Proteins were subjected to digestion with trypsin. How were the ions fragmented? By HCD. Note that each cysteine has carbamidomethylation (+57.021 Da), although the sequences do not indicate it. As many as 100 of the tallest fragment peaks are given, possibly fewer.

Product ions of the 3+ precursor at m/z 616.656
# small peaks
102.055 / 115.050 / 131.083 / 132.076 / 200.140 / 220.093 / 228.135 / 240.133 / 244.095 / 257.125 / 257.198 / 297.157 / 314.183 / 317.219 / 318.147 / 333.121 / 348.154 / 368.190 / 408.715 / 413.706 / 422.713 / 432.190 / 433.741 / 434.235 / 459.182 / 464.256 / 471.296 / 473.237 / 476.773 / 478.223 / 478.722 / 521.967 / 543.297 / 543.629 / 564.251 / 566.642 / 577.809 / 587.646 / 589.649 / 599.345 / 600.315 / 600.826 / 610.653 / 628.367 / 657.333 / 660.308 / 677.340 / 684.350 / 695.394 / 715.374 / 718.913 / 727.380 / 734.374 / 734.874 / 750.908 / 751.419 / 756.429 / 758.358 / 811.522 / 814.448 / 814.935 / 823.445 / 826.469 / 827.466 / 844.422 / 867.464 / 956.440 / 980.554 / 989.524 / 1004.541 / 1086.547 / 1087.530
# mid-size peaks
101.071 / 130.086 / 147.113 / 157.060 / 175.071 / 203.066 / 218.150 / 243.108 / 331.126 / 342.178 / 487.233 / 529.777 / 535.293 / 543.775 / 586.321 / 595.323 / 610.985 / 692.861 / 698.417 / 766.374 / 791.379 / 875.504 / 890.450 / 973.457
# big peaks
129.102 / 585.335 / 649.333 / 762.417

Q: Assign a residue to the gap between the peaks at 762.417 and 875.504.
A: For a gap of 113.087, the match is leucine or isoleucine (L/I), with residue mass 113.084.

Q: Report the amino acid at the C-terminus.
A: Lysine [K].

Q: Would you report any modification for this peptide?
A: The answer is yes: oxidation on M13.

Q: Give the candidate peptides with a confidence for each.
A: SDQQKKEELLNAM(+15.99)VAK (0.99)

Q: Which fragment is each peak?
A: immonium Q (101.07), immonium E (102.06), y1-H2O (129.10), y1-NH3 (130.09), y1 (147.11), a2 (175.07), y2-H2O (200.14), b2 (203.07), y2 (218.15), LN internal (228.14), DQ internal (244.10), QQ internal (257.13), KK internal (257.20), y3 (317.22), AM(+15.99)V internal (318.15), b3 (331.13), NAM(+15.99) internal (333.12), b7-H2O(2+) (413.71), b7(2+) (422.71), NAM(+15.99)V internal (432.19), b4 (459.18), y4 (464.26), y5-CH4SO (471.30), b8-H2O(2+) (478.22), b8-NH3(2+) (478.72), b8(2+) (487.23), y5 (535.29), b9(2+) (543.78), y6-CH4SO (585.34), y15(3+) (587.65), p-CH4SO(3+) (595.32), b10(2+) (600.32), p-H2O(3+) (610.65), p-NH3(3+) (610.99), y6 (649.33), b11(2+) (657.33), b12-NH3(2+) (684.35), b12(2+) (692.86), y12(2+) (695.39), y7-CH4SO (698.42), b6 (715.37), y13-NH3(2+) (750.91), y7 (762.42), b13(2+) (766.37), y14-H2O(2+) (814.45), y14-NH3(2+) (814.94), y14(2+) (823.45), b7 (844.42), y8 (875.50), b8-NH3 (956.44), b8 (973.46), y9 (1004.54), b9 (1086.55)